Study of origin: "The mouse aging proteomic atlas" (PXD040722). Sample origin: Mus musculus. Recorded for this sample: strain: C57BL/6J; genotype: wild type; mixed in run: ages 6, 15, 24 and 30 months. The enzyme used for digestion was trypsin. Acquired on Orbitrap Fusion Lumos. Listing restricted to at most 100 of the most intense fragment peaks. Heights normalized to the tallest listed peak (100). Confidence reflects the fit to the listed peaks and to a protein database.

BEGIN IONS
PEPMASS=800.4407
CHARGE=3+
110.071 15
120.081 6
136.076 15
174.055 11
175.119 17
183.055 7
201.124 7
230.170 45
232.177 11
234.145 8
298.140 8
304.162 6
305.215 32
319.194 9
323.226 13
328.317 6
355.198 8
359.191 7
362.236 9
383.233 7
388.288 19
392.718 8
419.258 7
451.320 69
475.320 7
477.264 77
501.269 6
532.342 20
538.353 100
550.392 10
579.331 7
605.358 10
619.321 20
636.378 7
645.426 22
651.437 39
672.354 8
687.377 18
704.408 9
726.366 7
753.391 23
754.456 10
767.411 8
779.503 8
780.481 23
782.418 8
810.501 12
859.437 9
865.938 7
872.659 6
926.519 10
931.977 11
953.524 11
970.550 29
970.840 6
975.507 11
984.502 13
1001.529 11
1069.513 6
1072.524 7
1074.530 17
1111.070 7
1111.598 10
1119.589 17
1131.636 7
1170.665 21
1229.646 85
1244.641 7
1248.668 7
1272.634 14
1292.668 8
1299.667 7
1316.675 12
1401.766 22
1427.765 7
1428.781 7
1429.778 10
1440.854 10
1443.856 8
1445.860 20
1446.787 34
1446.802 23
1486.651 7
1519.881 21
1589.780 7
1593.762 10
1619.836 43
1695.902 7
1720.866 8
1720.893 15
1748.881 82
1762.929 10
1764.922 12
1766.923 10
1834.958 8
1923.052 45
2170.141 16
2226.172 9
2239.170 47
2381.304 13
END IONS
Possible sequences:
1) [TMTpro]-GDARPAEIDSLW[Trp->Kynurenin]EISK[TMTpro] (fairly high, 90%)
Modified residues: a TMTpro tag on the N-terminus, oxidation to kynurenine on W12 and a TMTpro tag on K16; Molecular formula: C93[13C]14H173N23[15N]4O34; Error: +0.6 ppm; Cleavages seen: 12 of 15; Observed mass: 2398.300 Da; Residues the ladder does not order: P5-E7, I8-D9
Marked peaks:
int(SL)	201.124
int(PAE)	298.140
whole tag	305.215
b(1)	362.236
b(5)-NH3^2	392.718
y(1)	451.320
b(2)	477.264
b(7)^2	501.269
y(2)	538.353
y(3)	651.437
b(4)-NH3	687.377
b(4)	704.408
y(4)	780.481
b(13)-H2O^2	865.938
y(13)^2	926.519
y(5)-NH3	953.524
y(5)	970.550
b(7)-NH3	984.502
b(7)	1001.529
y(7)	1170.665
b(9)	1229.646
b(10)-NH3	1299.667
b(10)	1316.675
a(11)	1401.766
b(11)	1429.778
b(12)	1619.836
y(12)	1695.902
a(13)	1720.893
b(13)	1748.881
y(14)	1923.052